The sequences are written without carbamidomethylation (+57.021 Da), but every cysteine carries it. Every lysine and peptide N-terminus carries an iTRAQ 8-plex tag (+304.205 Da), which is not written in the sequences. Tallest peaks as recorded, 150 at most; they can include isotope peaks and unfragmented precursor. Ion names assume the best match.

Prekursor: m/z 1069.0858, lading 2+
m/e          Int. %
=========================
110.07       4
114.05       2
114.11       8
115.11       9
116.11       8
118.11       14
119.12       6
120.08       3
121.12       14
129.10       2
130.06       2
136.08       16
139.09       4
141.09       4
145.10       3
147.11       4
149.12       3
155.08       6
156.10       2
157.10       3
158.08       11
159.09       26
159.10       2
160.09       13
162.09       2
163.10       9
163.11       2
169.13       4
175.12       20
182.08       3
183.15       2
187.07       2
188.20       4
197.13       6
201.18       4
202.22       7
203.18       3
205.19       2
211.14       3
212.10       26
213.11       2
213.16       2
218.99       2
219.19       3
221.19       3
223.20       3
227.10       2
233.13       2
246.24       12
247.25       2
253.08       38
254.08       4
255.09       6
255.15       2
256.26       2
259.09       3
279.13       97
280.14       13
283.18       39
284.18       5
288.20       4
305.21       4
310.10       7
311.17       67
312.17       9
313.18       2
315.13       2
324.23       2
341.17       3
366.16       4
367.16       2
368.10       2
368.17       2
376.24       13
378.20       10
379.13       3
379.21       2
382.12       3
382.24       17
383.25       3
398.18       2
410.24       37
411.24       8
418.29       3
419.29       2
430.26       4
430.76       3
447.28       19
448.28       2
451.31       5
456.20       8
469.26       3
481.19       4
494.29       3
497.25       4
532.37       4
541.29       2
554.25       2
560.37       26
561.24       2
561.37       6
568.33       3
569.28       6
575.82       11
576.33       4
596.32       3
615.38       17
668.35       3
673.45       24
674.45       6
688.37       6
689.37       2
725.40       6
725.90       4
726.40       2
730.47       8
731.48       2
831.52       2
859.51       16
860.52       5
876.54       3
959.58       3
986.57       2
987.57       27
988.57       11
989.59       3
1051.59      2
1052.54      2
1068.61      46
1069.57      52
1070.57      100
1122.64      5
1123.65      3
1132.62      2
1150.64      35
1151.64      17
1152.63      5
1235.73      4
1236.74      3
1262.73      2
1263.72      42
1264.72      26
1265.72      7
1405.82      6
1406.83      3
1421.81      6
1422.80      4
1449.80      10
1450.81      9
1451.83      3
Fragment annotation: {"182.08": "y1 +Y", "279.13": "y2 +P", "378.20": "y3 +V", "688.37": "y7", "376.24": "b1 +A", "447.28": "b2 +A", "560.37": "b3 +I", "673.45": "b4 +L", "730.47": "b5 +G", "859.51": "b6 +E", "987.57": "b7 +Q", "1150.64": "b8 +Y", "1263.72": "b9 +L", "1449.80": "b10 +W", "1132.62": "b8-H2O", "419.29": "a2", "532.37": "a3", "831.52": "a6", "959.58": "a7", "1122.64": "a8", "1235.73": "a9", "1421.81": "a10", "129.10": "internal GV-CO", "155.08": "internal PG", "157.10": "internal GV", "169.13": "internal VP-CO", "187.07": "internal GE", "197.13": "internal VP", "212.10": "internal PGG", "311.17": "internal PGGV", "313.18": "internal GGVV", "315.13": "internal GEQ", "398.18": "internal WPGG", "410.24": "internal PGGVV", "136.08": "imm. Y", "159.09": "imm. W", "114.11": "reporter ion", "115.11": "reporter ion", "116.11": "reporter ion", "118.11": "reporter ion", "119.12": "reporter ion", "121.12": "reporter ion", "213.11": "internal PGG iso1", "280.14": "y2 iso1", "312.17": "internal PGGV iso1", "379.21": "y3 iso1", "411.24": "internal PGGVV iso1", "448.28": "b2 iso1", "561.37": "b3 iso1", "674.45": "b4 iso1", "689.37": "y7 iso1", "731.48": "b5 iso1", "860.52": "b6 iso1", "988.57": "b7 iso1", "1123.65": "a8 iso1", "1151.64": "b8 iso1", "1236.74": "a9 iso1", "1264.72": "b9 iso1", "1265.72": "b9 iso2", "1450.81": "b10 iso1"}
Peptide: AAILGEQYLWPGGVVPY (near certain)
Chemical formula: C96[13C]7H153N22[15N]O26
Error: +0.4 ppm
Matched intensity: 54%
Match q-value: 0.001
Termini: one end was not made by the enzyme

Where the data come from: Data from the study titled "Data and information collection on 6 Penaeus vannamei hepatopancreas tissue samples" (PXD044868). The sample material stems from Penaeus vannamei. Experimental condition: material: hepatopancreas; treatment: white spot syndrome virus infection; time: 12 h post infection. Proteolytic enzyme: trypsin. Instrument: Q Exactive HF.